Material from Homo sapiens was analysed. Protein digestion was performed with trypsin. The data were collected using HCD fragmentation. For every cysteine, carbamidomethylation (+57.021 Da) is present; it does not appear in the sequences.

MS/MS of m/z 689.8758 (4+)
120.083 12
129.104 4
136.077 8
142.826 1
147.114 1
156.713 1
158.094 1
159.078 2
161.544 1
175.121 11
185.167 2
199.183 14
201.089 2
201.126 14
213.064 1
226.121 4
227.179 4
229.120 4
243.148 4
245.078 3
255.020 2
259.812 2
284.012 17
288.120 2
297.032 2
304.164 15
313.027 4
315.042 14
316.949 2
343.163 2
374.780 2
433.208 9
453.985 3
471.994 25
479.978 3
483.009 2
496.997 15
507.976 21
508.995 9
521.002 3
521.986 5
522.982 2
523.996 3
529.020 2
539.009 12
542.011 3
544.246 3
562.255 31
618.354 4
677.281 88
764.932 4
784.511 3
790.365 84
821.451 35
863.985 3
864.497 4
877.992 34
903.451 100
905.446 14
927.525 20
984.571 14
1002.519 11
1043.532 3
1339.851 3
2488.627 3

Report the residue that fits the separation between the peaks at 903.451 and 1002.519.
Observed 99.068, residue mass 99.068, matched to valine (V).

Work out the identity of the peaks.
120.083,immonium F
136.077,immonium Y
158.094,y1-NH3
175.121,y1
199.183,internal LI-CO
201.126,a2
227.179,internal LI
229.120,b2
243.148,internal NK
245.078,internal DE
304.164,y2
343.163,b3
433.208,y3
544.246,y4-H2O
562.255,y4
677.281,y5
790.365,y6
821.451,b13^2+
877.992,b14^2+
903.451,y7
927.525,b15^2+
1002.519,y8

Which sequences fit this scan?
DINKKFSVRYYLNLVLIDEEER (99%)